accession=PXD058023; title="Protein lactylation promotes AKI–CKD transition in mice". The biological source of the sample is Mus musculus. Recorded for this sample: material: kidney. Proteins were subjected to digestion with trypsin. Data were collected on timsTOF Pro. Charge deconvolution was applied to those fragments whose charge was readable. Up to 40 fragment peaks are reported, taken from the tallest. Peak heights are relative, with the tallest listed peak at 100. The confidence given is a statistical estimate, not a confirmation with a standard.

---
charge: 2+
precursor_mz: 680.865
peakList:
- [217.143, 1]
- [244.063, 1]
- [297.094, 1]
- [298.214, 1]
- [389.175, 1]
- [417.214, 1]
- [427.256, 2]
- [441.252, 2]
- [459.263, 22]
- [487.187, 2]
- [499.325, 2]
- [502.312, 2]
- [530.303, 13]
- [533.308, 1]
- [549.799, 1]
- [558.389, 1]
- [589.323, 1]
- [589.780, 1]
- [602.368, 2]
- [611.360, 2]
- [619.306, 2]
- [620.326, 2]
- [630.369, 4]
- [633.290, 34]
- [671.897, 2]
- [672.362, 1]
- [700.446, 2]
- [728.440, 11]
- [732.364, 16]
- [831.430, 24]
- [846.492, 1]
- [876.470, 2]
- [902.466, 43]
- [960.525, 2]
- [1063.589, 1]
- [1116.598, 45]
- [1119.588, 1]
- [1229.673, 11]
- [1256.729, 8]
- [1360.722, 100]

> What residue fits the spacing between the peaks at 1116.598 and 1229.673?
The gap equals 113.075 and corresponds to leucine or isoleucine (L/I), which has a residue mass of 113.084.

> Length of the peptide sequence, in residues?
Residues: 11.

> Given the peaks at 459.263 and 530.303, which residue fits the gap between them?
The separation is 71.040, consistent with alanine (A) at residue mass 71.037.

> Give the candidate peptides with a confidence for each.
MIK[+86.0368]AVVPEMEK, probability 90%

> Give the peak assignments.
441.252 b3-H2O+
459.263 b3+
487.187 internal PEME
530.303 b4+
549.799 y9-H2O++
611.360 b5-H2O+
633.290 y5+
672.362 precursor-NH3++
700.446 a6+
728.440 b6+
732.364 y6+
831.430 y7+
902.466 y8+
1116.598 y9+
1229.673 y10+
1360.722 precursor+

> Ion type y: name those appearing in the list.
y5, y6, y7, y8, y9 and y10.

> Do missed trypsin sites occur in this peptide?
Zero.